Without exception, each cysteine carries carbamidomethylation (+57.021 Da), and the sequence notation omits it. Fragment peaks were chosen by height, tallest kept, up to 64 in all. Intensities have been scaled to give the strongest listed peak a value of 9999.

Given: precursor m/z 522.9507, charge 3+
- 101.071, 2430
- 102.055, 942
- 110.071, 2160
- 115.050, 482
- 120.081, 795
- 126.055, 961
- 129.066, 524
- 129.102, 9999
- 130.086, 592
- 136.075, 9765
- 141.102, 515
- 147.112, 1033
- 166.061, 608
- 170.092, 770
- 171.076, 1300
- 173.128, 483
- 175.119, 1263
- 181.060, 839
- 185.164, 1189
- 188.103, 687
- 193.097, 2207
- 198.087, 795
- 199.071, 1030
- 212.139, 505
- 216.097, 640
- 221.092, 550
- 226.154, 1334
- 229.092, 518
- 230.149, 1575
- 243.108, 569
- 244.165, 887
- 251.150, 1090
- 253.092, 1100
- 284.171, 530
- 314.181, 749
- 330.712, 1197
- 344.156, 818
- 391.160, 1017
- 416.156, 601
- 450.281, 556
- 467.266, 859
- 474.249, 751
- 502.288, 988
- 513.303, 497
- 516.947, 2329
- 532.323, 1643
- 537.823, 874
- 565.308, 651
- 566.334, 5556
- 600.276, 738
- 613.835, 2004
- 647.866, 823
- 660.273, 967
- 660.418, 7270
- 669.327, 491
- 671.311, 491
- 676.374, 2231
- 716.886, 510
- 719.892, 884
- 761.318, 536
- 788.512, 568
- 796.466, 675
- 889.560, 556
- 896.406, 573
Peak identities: y1 +K at 147.11; y3 +FR at 450.28; y5 +PI at 660.42; y5++ at 330.71; y6 +K at 788.51; y7 +T at 889.56; y9++ +GQ at 537.82; y10++ +G at 566.33; y11++ +Y at 647.87; y12++ +G at 676.37; y13++ +S at 719.89; b2 +QS at 216.10; y1-H2O at 129.10; y1-NH3 at 130.09; b2-H2O at 198.09; b2-NH3 at 199.07; b7-H2O at 660.27; b8-H2O at 761.32; a1 at 101.07; a2 at 188.10; p-H2O+++ at 516.95; int. GG at 115.05; int. GY-CO at 193.10; int. TK-H2O at 212.14; int. GY at 221.09; int. KP at 226.15; int. TK at 230.15; int. GGQ at 243.11; int. GGQT at 344.16; Imm-F at 120.08; Imm-Y at 136.08
Shortlist: {"QSGYGGQTKPIFRK": 0.99}
Modifications: none
Formula: C70H111N21O20
Precursor mass error: -0.7 ppm
Cleavages seen: 10 of 13

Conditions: The material is from Homo sapiens. The protein sample was treated with trypsin for digestion. Fragmentation method: HCD.